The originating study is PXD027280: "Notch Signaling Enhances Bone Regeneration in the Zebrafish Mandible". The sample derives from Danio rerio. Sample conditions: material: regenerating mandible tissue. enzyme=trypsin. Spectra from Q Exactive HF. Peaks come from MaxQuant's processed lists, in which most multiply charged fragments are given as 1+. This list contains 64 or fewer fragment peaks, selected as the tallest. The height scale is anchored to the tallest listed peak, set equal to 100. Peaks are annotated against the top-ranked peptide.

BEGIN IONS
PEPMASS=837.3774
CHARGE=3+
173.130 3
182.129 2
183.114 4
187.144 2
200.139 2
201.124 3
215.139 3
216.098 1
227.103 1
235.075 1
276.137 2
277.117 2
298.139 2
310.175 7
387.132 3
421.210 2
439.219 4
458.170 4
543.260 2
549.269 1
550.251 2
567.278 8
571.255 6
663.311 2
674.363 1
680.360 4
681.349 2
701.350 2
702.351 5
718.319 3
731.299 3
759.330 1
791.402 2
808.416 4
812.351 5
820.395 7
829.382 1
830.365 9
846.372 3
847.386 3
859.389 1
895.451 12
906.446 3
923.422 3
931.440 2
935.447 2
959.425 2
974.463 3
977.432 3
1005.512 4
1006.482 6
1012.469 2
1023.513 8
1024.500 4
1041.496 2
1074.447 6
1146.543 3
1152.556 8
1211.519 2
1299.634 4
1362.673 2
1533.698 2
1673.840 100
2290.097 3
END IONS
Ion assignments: 310.18 [y2 +YK]; 439.22 [y3 +E]; 567.28 [y4 +Q]; 680.36 [y5 +I]; 808.42 [y6 +Q]; 895.45 [y7 +S]; 1023.51 [y8 +Q]; 1152.56 [y9 +E]; 1299.63 [y10 +F]; 1533.70 [y12 +SM[+15.9949]]; 731.30 [b9]; 830.37 [b10 +V]; 977.43 [b11 +F]; 1211.52 [b13 +SM[+15.9949]]; 421.21 [y3-H2O]; 549.27 [y4-H2O]; 550.25 [y4-NH3]; 791.40 [y6-NH3]; 1005.51 [y8-H2O]; 1006.48 [y8-NH3]; 812.35 [b10-H2O]; 959.43 [b11-H2O]
Assignment: AAGGEGSSNVFSM[+15.9949]FEQSQIQEYK
Estimated confidence: almost certain, 99%
Alternatives: none close
Chemical formula: C107H160N28O40S | Precursor error: +1.4 ppm | Intensity explained: 33% | Protein match: Myosin regulatory light chain 2, skeletal muscle isoform A (mylpfa, O93409) | Protein positions: 10-32 | Taxon: Danio rerio | Measured neutral mass: 2509.110 Da